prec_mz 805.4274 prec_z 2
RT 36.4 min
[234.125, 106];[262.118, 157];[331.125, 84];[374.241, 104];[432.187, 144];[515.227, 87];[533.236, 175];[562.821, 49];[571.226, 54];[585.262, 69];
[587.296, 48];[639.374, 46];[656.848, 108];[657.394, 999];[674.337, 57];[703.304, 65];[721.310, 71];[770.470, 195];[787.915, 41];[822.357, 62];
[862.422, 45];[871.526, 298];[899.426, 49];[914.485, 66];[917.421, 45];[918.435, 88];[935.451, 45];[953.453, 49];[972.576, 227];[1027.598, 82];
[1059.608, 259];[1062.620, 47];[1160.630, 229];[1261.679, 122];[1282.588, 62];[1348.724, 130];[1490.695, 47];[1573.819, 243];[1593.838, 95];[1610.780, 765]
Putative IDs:
1. NFSTTSTTLPSVNIK, probability 99%
Chemical formula: C70H116N18O25
Mass error: +2.7 ppm
Bonds covered: 9 of 14
Precursor neutral mass: 1608.840 Da
Order not fixed by the main ion series: N1-F2, P10-V12, N13-K15
Peak annotations: a2+ 234.125 | b2+ 262.118 | y3+ 374.241 | b4-H2O+ 432.187 | b5-H2O+ 533.236 | y6-H2O+ 639.374 | y6+ 657.394 | b7-H2O+ 721.310 | y7+ 770.470 | b8-H2O+ 822.357 | y8+ 871.526 | b9-H2O+ 935.451 | b9+ 953.453 | y9+ 972.576 | y10+ 1059.608 | y11+ 1160.630 | y12+ 1261.679 | y13+ 1348.724

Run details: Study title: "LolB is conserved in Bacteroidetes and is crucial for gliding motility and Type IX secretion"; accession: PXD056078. Taxonomy: Flavobacterium johnsoniae. The digestion used trypsin. Measured on timsTOF Pro.